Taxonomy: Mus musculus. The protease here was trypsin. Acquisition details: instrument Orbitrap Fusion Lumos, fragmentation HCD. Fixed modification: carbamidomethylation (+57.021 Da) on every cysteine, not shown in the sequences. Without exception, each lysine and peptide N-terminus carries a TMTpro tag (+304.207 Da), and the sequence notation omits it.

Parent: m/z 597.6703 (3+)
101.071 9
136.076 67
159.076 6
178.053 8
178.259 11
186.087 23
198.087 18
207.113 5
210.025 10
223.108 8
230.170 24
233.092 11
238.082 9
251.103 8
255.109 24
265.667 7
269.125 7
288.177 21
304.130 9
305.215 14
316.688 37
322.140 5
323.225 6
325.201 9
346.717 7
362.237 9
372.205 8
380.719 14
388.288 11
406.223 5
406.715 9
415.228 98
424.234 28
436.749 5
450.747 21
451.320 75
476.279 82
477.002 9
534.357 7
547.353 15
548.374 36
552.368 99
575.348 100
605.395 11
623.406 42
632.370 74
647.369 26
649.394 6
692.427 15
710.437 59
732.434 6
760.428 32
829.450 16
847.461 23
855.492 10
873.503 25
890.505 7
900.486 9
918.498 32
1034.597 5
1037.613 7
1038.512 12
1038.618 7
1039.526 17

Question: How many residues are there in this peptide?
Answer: Length: 12 residues.

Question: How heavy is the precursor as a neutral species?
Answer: 1789.989 Da. Working: subtract the proton mass 1.00728 from the m/z, then multiply by 3.

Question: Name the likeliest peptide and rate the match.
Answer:
- GNVGQSAYSATK	secure

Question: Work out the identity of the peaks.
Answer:
- imm Q, 101.071
- imm Y, 136.076
- SA internal, 159.076
- GQ internal, 186.087
- YS-CO internal, 223.108
- YS-H2O internal, 233.092
- YS internal, 251.103
- SAY-H2O internal, 304.130
- cleaved tag, 305.215
- SAY internal, 322.140
- y4-H2O++, 346.717
- b1+, 362.237
- y9+++, 406.223
- y1+, 451.320
- b2+, 476.279
- y2-H2O+, 534.357
- a3+, 547.353
- y2+, 552.368
- b3+, 575.348
- y3-H2O+, 605.395
- y3+, 623.406
- b4+, 632.370
- y4-H2O+, 692.427
- y4+, 710.437
- a5+, 732.434
- b5+, 760.428
- b6-H2O+, 829.450
- b6+, 847.461
- y5-H2O+, 855.492
- y5+, 873.503
- a7+, 890.505
- b7-H2O+, 900.486
- b7+, 918.498